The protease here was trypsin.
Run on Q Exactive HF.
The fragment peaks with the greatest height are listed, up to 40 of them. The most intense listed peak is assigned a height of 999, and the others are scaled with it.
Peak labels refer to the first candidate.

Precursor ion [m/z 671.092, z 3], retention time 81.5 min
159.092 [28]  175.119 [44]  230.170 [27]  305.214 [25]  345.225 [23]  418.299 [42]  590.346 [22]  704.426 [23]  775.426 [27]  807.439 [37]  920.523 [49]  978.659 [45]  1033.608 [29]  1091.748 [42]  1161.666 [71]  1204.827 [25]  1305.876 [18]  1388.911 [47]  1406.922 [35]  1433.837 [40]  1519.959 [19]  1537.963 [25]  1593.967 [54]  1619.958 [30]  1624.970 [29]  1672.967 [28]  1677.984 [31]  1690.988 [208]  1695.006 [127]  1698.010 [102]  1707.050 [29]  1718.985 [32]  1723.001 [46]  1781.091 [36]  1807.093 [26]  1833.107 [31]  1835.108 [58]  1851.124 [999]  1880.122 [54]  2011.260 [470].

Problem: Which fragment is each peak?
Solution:
175.119 y1
807.439 y7
920.523 y8
1033.608 y9
1161.666 y11
1593.967 y12
418.299 b1
978.659 b4
1091.748 b5
1204.827 b6
1305.876 b7
1406.922 b8
1537.963 b9
1388.911 b8-18
1519.959 b9-18
2011.260 parent
305.214 cleaved tag

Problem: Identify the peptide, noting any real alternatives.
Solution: [+304.2071]-LK[+304.2071]GAILTTMLVSR
Confidence: 99%